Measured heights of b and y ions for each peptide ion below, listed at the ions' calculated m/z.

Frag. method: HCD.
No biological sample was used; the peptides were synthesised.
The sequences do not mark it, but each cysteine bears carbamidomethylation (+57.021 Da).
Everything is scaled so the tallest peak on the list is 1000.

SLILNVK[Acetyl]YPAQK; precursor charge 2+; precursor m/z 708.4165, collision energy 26
147.113 (90) (y1)
201.123 (590) (b2)
275.171 (60) (y2)
314.207 (820) (b3)
346.208 (50) (y3)
427.292 (140) (b4)
438.253 (50) (y7++)
443.261 (1000) (y4)
495.274 (90) (y8++)
541.334 (90) (b5)
551.816 (200) (y9++)
606.325 (560) (y5)
608.358 (150) (y10++)
640.403 (160) (b6)
776.430 (870) (y6)
810.508 (70) (b7)
875.499 (410) (y7)
973.572 (80) (b8)
989.541 (930) (y8)
1102.625 (640) (y9)
1215.710 (130) (y10)
1269.720 (10) (b11)

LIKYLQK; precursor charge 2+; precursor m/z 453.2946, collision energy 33
147.113 (180) (y1)
227.175 (100) (b2)
275.171 (150) (y2)
340.211 (130) (y5++)
355.270 (20) (b3)
388.255 (250) (y3)
396.753 (120) (y6++)
518.334 (100) (b4)
551.319 (520) (y4)
631.418 (40) (b5)
679.414 (1000) (y5)
759.476 (30) (b6)
792.498 (250) (y6)

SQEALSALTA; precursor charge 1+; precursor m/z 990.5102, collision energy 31
191.103 (80) (y2)
216.098 (730) (b2)
345.140 (690) (b3)
416.178 (1000) (b4)
529.262 (430) (b5)
616.294 (220) (b6)
687.331 (320) (b7)
800.415 (90) (b8)
901.463 (70) (b9)

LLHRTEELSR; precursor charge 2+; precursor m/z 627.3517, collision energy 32
175.119 (1000) (y1)
227.175 (114) (b2)
262.151 (114) (y2)
364.234 (253) (b3)
375.235 (570) (y3)
440.238 (190) (b7++)
445.738 (165) (y7++)
496.780 (114) (b8++)
504.278 (456) (y4)
514.268 (532) (y8++)
520.335 (139) (b4)
570.810 (101) (y9++)
633.320 (139) (y5)
734.368 (722) (y6)
750.426 (380) (b6)
879.468 (810) (b7)
890.469 (76) (y7)
992.552 (253) (b8)
1079.584 (392) (b9)

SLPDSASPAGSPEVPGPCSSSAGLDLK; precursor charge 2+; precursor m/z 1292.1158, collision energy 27
147.113 (10) (y1)
260.197 (60) (y2)
375.224 (40) (y3)
488.308 (10) (y4)
545.329 (50) (y5)
571.272 (30) (b6)
616.366 (40) (y6)
658.304 (90) (b7)
703.398 (30) (y7)
790.430 (20) (y8)
807.396 (20) (y16++)
826.394 (30) (b9)
877.463 (30) (y9)
883.416 (30) (b10)
963.467 (200) (y20++)
970.448 (170) (b11)
1006.983 (120) (y21++)
1086.018 (20) (y23++)
1134.546 (60) (y11)
1191.567 (40) (y12)
1192.058 (440) (y25++)
1196.543 (50) (b13)
1288.620 (1000) (y13)
1295.611 (270) (b14)
1387.689 (80) (y14)
1449.686 (20) (b16)
1613.784 (270) (y16)
1700.816 (30) (y17)
1757.837 (50) (y18)
1925.927 (110) (y20)

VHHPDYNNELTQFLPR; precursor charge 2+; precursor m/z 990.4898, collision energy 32
175.119 (20) (y1)
237.135 (390) (b2)
272.172 (80) (y2)
374.194 (650) (b3)
385.256 (40) (y3)
532.324 (30) (y4)
586.273 (10) (b5)
660.383 (30) (y5)
749.337 (10) (b6)
761.430 (40) (y6)
803.897 (90) (y13++)
854.908 (30) (b14++)
872.426 (330) (y14++)
874.515 (50) (y7)
940.956 (60) (y15++)
1003.557 (30) (y8)
1106.465 (20) (b9)
1117.600 (40) (y9)
1231.643 (60) (y10)
1394.706 (180) (y11)
1509.733 (110) (y12)
1606.786 (1000) (y13)
1743.845 (60) (y14)

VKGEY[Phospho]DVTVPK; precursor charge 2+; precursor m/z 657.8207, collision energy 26
147.113 (50) (y1)
228.171 (280) (b2)
244.166 (1000) (y2)
343.234 (50) (y3)
414.235 (20) (b4)
444.282 (40) (y4)
543.350 (70) (y5)
544.239 (30) (y9++)
608.286 (420) (y10++)
657.264 (260) (b5)
772.291 (90) (b6)
871.360 (70) (b7)
901.407 (50) (y7)
972.407 (110) (b8)
1030.449 (30) (y8)
1071.476 (600) (b9)
1087.471 (770) (y9)

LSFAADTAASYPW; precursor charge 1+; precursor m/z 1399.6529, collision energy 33
201.123 (70) (b2)
205.097 (100) (y1)
302.150 (1000) (y2)
348.192 (250) (b3)
419.229 (310) (b4)
465.213 (100) (y3)
490.266 (220) (b5)
552.245 (60) (y4)
605.293 (190) (b6)
706.341 (260) (b7)
777.378 (210) (b8)
848.415 (70) (b9)
935.447 (40) (b10)
1195.563 (30) (b12)